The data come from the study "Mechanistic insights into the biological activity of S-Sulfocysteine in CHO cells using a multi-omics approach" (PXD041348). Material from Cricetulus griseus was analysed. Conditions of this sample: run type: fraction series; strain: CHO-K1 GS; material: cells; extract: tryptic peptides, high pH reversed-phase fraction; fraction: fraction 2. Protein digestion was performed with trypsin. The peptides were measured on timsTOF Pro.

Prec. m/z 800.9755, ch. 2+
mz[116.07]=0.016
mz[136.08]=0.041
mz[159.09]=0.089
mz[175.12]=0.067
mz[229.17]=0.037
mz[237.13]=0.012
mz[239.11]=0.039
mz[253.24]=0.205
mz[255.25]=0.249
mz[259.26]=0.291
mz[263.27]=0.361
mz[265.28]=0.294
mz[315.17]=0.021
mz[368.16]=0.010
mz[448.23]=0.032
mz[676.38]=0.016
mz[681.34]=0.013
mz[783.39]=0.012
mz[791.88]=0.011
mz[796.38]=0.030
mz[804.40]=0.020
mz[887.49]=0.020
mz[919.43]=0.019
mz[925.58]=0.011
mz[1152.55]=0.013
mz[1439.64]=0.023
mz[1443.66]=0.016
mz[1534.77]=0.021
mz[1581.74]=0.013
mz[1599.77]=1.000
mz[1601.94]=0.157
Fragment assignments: 925.58 [y5]; 676.38 [b3 +(tmtpro)-LEE]; 136.08 [Y immonium]
Suggested sequence: (tmtpro)-LEEPYLTK(tmtpro), probability 0.60; alternatively something unlisted, probability 0.40
Looks chimeric with: (tmtpro)-NFDDIQDSWR (2+), giving 175.12 [y1]; 448.23 [y3]; 796.38 [b4]; 804.40 [y6]; 919.43 [y7]; 1152.55 [b7]